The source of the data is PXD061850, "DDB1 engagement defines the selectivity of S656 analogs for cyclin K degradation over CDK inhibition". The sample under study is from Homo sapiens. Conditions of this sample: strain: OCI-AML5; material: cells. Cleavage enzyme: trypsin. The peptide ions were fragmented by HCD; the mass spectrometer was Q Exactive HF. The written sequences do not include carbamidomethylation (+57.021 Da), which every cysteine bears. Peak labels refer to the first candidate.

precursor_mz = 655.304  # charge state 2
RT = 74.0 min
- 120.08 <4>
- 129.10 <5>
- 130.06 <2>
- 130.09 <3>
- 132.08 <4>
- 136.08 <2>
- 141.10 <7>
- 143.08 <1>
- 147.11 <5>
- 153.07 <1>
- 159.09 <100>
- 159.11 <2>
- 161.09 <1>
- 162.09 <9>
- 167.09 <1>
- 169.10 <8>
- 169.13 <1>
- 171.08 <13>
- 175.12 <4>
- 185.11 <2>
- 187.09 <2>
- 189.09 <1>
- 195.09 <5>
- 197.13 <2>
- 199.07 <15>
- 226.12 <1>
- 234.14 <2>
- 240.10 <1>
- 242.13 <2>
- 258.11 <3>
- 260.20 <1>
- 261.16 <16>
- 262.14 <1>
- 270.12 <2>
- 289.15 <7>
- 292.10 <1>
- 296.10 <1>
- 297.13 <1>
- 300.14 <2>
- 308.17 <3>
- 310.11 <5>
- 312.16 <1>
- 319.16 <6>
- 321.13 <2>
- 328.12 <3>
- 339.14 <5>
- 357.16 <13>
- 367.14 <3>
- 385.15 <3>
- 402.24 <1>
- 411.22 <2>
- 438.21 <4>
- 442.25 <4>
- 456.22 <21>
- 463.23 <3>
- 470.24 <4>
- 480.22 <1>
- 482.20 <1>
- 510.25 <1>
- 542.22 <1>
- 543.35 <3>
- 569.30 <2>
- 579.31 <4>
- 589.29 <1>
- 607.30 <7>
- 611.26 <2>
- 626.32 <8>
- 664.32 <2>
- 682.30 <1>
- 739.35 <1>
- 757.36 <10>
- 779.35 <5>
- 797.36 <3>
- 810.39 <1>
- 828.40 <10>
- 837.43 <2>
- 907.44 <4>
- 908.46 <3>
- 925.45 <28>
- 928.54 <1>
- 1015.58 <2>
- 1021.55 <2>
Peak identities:
  147.11 y1+
  262.14 y2+
  319.16 y3+
  456.22 y4+
  569.30 y5+
  626.32 y6+
  757.36 y7+
  828.40 y8+
  925.45 y9+
  463.23 y9++
  199.07 b2+
  385.15 b3+
  482.20 b4+
  129.10 y1-H2O+
  130.09 y1-NH3+
  438.21 y4-H2O+
  739.35 y7-H2O+
  810.39 y8-H2O+
  907.44 y9-H2O+
  367.14 b3-H2O+
  171.08 a2+
  357.16 a3+
  141.10 int. PA-CO
  167.09 int. HG-CO
  169.10 int. PA
  195.09 int. HG
  300.14 int. PAM
  308.17 int. GIH
  310.11 int. HGD
  470.24 int. PAMGI
  607.30 int. PAMGIH
  159.09 immonium W
Call: (+26)-DGWPAMGIHGDK
Probability: 0.85
Theoretical neutral mass: 1308.5921 Da
Explained intensity: 70%
Backbone bonds with an ion: 10 of 11
Neutral mass: 1308.593 Da
Residues the ladder does not order: D1-G2